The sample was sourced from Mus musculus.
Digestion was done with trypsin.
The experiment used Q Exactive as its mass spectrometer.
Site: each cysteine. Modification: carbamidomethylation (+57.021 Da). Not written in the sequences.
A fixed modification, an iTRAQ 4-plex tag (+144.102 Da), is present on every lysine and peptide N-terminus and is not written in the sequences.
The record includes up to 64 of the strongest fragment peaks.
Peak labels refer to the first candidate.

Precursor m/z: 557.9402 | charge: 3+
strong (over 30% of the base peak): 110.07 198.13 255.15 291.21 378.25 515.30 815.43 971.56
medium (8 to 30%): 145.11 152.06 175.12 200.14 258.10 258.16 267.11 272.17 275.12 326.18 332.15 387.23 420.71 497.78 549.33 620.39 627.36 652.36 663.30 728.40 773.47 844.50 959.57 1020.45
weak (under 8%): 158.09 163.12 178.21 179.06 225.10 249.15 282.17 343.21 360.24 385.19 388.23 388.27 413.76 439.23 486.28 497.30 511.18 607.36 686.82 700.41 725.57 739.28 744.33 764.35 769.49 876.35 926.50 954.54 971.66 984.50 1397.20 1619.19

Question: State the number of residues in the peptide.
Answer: It has 11 residues.

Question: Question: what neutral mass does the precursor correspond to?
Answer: Neutral mass = 3 × (m/z − 1.00728) = 1670.799 Da.

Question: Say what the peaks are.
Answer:
* 291.21 = y1
* 378.25 = y2
* 515.30 = y3
* 258.16 = y3^2
* 652.36 = y4
* 282.17 = b1
* 663.30 = b4
* 332.15 = b4^2
* 1020.45 = b7
* 360.24 = y2-H2O
* 497.30 = y3-H2O
* 249.15 = y3-H2O^2
* 686.82 = y10-H2O^2
* 511.18 = internal HEDE
* 110.07 = imm. H
* 145.11 = tag ion

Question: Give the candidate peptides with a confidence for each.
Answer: HHEDEIDHHSK (99%)

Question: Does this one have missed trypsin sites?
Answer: None.

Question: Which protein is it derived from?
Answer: ATPase inhibitor, mitochondrial (Atp5if1, O35143), residues 73 to 83.

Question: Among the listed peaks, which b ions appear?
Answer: b1, b4 and b7.